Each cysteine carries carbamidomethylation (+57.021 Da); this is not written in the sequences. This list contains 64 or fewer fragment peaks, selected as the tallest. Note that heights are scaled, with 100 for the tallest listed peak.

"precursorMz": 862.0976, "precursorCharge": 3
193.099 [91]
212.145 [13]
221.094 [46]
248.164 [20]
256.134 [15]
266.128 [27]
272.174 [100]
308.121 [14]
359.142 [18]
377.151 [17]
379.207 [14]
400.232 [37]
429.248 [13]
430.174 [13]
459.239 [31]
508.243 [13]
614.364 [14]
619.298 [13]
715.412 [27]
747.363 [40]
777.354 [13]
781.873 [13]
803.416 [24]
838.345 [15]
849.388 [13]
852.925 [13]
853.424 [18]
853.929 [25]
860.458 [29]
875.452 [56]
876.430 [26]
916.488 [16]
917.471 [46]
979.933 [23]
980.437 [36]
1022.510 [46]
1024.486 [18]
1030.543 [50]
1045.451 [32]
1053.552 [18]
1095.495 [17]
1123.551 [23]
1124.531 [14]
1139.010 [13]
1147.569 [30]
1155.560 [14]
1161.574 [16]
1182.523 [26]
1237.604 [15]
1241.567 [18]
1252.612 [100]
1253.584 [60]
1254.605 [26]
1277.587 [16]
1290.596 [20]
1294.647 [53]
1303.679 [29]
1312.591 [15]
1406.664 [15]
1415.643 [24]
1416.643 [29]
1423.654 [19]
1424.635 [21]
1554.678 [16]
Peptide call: HQPANAQIGLMEGNTFCTTLQPR, 99%
Chemical formula: C109H174N34O35S2
Theoretical neutral mass: 2583.2322 Da
Intensity explained: 36%
Cleavages seen: 14 of 22
Protein: Transformation/transcription domain-associated protein (TRRAP, Q9Y4A5)
Observed mass: 2583.271 Da
Order taken from the database: H1-Q2, P3-A6, I8-G9, E12-G13, T19-L20, P22-R23
What each peak is:
| m/z | ion |
|---|---|
| 272.174 | y(2) |
| 875.452 | y(7) |
| 1030.543 | b(10) |
| 1022.510 | y(8) |
| 917.471 | b(9) |
| 747.363 | b(7) |
| 400.232 | y(3) |
| 459.239 | b(9) 2+ |
| 715.412 | y(6) |
| 266.128 | b(2) |
| 1123.551 | y(9) |
| 1423.654 | y(12) |
| 1277.587 | y(11)-NH3 |
| 1554.678 | y(13) |
| 1161.574 | b(11) |
| 1406.664 | y(12)-NH3 |
| 1237.604 | y(10) |
| 614.364 | y(5) |
| 781.873 | b(15) 2+ |
| 619.298 | b(6) |

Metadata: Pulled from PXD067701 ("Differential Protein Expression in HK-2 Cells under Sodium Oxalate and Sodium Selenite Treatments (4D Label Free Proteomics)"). Species of origin: Homo sapiens. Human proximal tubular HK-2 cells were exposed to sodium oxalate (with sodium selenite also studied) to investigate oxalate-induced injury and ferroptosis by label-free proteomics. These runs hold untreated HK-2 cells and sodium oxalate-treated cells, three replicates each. Conditions of this sample: strain: HK-2; material: cells. Proteolytic enzyme: trypsin. MS instrument: Q Exactive | fragmentation: HCD.